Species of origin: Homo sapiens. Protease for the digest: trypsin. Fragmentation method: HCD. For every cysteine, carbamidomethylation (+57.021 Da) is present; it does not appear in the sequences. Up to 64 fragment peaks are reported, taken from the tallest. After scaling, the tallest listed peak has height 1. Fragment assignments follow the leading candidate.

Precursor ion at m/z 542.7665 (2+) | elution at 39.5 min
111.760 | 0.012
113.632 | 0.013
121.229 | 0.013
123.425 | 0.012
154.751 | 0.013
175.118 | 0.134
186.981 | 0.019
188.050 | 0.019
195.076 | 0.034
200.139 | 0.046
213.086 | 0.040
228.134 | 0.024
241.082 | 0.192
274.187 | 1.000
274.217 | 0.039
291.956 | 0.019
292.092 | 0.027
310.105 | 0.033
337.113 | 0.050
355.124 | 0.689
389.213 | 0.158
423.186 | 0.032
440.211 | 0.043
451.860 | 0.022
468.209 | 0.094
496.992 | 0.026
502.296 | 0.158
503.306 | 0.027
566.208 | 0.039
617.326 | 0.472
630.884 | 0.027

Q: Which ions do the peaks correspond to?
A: 175.118 -> y1 +R | 274.187 -> y2 +V | 389.213 -> y3 +D | 502.296 -> y4 +I | 617.326 -> y5 +D | 241.082 -> b2 +[-17.0265]-QE | 355.124 -> b3 +N | 468.209 -> b4 +L | 337.113 -> b3-H2O | 566.208 -> b5-NH3 | 213.086 -> a2 | 440.211 -> a4 | 200.139 -> internal-NL-CO | 228.134 -> internal-NL

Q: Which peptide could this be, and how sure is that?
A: [-17.0265]-QENLDIDVR - 99%